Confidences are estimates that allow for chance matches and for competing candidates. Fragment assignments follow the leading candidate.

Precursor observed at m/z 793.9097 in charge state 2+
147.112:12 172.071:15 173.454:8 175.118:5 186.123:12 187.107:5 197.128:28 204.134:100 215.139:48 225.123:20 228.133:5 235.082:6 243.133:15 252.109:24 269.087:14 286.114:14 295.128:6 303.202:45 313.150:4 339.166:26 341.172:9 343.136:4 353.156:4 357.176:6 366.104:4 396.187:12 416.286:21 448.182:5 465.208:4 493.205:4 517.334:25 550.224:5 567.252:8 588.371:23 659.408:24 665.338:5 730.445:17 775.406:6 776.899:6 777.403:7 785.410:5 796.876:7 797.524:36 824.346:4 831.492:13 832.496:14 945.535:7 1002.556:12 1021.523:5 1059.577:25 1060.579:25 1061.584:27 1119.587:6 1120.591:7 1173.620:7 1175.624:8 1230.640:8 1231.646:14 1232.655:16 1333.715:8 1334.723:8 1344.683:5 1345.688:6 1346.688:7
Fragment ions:
147.112: y1 +K
204.134: y2 +G
303.202: y3 +V
416.286: y4 +L
517.334: y5 +T
588.371: y6 +A
659.408: y7 +A
730.445: y8 +A
831.492: y9 +T
945.535: y10 +N
1002.556: y11 +G
1059.577: y12 +G
1173.620: y13 +N
1230.640: y14 +G
1344.683: y15 +N
243.133: b2 +EL
357.176: b3 +N
186.123: y2-H2O
187.107: y2-NH3
225.123: b2-H2O
339.166: b3-H2O
396.187: b4-H2O
567.252: b6-H2O
215.139: a2
172.071: int. NG
228.133: int. LN
286.114: int. NGN
343.136: int. NGNG
1060.579: y12 13C
1061.584: y12 13C2
1345.688: y15 13C
1346.688: y15 13C2
Ranking:
* ELNGNGGNTAAATLVGK (prob. 0.99)
Modified residues: none | Monoisotopic mass: 1585.8060 Da | Precursor error: -0.7 ppm | Cleavages seen: 15 of 16 | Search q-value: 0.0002 | Measured neutral mass: 1585.805 Da | Residues whose order the peaks leave open: E1-L2

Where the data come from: The peptides result from digestion with trypsin. These are HCD spectra acquired on Orbitrap Fusion.